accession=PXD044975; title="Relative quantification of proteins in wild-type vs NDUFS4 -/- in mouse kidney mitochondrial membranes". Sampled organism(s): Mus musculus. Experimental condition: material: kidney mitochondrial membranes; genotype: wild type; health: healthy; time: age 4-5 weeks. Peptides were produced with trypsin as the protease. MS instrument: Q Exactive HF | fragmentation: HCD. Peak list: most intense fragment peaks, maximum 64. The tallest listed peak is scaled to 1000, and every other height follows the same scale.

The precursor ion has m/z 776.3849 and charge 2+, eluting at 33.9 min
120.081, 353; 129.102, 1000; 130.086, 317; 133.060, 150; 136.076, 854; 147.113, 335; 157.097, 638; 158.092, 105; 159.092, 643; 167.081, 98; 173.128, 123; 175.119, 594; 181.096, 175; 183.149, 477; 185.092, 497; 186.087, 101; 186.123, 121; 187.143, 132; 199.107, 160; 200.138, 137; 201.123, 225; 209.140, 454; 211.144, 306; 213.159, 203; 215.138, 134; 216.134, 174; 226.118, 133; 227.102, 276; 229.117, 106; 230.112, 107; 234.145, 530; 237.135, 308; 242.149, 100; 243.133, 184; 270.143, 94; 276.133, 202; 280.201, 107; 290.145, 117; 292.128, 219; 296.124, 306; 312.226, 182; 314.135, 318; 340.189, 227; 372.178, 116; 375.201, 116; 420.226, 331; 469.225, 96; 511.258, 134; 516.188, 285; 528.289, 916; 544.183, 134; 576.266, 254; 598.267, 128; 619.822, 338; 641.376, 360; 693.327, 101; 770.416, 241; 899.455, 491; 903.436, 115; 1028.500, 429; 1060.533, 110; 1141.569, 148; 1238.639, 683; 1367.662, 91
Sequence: SPEPLEEELPQQR
ID confidence: high, 99%
Modified residues: none
Precursor mass error: -1.5 ppm
Explained intensity: 38%
Backbone bonds with an ion: 8 of 12
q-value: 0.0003
Source protein: Large ribosomal subunit protein uL23m (Mrpl23, O35972)
Residues: 118-130
Matched peaks: 175.119 (y1) | 528.289 (y4) | 641.376 (y5) | 770.416 (y6) | 899.455 (y7) | 1028.500 (y8) | 1238.639 (y10) | 619.822 (y10^2) | 185.092 (b2) | 314.135 (b3) | 158.092 (y1-NH3) | 511.258 (y4-NH3) | 167.081 (b2-H2O) | 296.124 (b3-H2O) | 157.097 (a2) | 340.189 (internal EPL) | 372.178 (internal LEE) | 598.267 (internal PLEEE)